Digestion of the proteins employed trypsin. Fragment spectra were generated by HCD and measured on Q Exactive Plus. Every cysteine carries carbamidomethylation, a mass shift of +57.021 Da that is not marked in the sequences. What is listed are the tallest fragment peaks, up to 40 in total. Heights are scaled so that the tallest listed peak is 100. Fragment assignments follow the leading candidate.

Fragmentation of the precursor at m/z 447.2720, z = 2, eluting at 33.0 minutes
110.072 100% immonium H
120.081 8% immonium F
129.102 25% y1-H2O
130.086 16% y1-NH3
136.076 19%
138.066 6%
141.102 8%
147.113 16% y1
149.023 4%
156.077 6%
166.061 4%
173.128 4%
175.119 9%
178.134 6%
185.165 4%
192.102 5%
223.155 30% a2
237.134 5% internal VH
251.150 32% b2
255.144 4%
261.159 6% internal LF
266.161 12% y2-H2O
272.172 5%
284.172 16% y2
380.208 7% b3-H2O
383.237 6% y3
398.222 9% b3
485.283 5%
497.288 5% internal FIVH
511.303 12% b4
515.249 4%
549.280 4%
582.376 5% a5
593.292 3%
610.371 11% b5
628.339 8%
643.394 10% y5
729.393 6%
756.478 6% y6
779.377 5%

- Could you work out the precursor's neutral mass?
  Neutral mass = 2 × (m/z − 1.00728) = 892.529 Da.

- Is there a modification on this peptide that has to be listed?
  Modifications to report: none.

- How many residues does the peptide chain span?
  Residues: 7.

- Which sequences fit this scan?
  HLFIVHK, 0.99

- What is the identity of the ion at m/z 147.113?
  m/z: 147.113 | Ion: y1 | Description: the last residue (K), charge 1+

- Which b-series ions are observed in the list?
  b2, b3, b4 and b5.

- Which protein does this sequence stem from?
  Zinc finger protein 592 (ZNF592, Q92610), residues 1171 to 1177 (not unique: other genes encoding it, 1).